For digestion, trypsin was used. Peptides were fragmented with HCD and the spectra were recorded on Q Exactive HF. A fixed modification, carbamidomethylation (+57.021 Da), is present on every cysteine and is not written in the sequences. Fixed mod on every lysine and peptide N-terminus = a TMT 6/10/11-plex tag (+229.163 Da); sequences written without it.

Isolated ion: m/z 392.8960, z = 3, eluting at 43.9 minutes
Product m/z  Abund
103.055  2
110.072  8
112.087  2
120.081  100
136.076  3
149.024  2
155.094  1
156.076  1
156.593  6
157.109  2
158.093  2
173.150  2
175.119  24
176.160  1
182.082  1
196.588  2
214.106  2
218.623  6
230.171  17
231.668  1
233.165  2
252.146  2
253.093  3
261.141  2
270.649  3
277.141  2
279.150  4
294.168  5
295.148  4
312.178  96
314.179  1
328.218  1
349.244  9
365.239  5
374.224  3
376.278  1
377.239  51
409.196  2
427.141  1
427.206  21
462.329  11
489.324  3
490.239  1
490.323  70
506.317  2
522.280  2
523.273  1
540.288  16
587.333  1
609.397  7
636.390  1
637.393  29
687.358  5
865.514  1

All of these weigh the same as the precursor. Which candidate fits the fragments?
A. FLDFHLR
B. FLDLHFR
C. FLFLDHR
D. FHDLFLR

Candidate C: FLFLDHR. Compare the matched b and y ions: 4 for A, 4 for B, 11 for C and 2 for D.

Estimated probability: 99%
Identified fragments: y1 at 175.119, y2 at 312.178, y2(2+) at 156.593, y3 at 427.206, y3(2+) at 214.106, y4 at 540.288, y4(2+) at 270.649, y5 at 687.358, b1 at 377.239, b2 at 490.323, b3 at 637.393, y1-H2O at 157.109, y1-NH3 at 158.093, y2-H2O at 294.168, y2-NH3 at 295.148, y3-H2O at 409.196, y4-H2O at 522.280, a1 at 349.244, a2 at 462.329, a3 at 609.397, internal DH at 253.093, H immonium at 110.072, R-NH3 immonium at 112.087, F immonium at 120.081, cleaved tag at 230.171